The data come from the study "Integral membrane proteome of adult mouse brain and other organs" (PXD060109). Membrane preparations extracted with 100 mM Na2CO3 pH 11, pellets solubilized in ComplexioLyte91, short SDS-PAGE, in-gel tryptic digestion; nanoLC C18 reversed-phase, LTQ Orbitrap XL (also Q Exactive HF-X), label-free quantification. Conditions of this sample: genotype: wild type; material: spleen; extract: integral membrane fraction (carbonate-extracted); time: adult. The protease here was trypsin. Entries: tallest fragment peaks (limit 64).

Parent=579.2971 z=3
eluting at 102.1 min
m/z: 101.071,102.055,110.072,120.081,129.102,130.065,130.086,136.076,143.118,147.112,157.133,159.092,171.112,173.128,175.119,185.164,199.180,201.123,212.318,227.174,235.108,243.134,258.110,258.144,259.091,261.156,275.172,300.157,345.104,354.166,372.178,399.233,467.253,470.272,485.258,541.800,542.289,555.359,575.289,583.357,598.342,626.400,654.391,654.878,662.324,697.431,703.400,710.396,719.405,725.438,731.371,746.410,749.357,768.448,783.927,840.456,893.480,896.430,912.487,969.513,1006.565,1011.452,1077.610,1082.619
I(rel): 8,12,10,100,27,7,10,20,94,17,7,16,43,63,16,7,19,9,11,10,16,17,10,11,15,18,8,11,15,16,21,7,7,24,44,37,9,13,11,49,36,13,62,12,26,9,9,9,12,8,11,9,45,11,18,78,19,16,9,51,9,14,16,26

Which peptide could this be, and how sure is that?
RLEALAADFSSNWQK (prob. 0.99)

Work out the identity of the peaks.
147.112 y1, 275.172 y2, 575.289 y4, 662.324 y5, 749.357 y6, 896.430 y7, 1011.452 y8, 399.233 b3, 470.272 b4, 583.357 b5, 654.391 b6, 725.438 b7, 840.456 b8, 731.371 b13 2+, 129.102 y1-H2O, 130.086 y1-NH3, 258.144 y2-NH3, 969.513 b9-H2O, 485.258 b9-H2O 2+, 555.359 a5, 626.400 a6, 697.431 a7, 235.108 internal-FS, 243.134 internal-LE, 258.110 internal-AAD, 101.071 immonium Q, 102.055 immonium E, 120.081 immonium F, 159.092 immonium W

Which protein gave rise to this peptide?
SUN domain-containing protein 2 (Sun2, Q8BJS4), residues 300 to 314 (other genes whose proteins hold it: 1).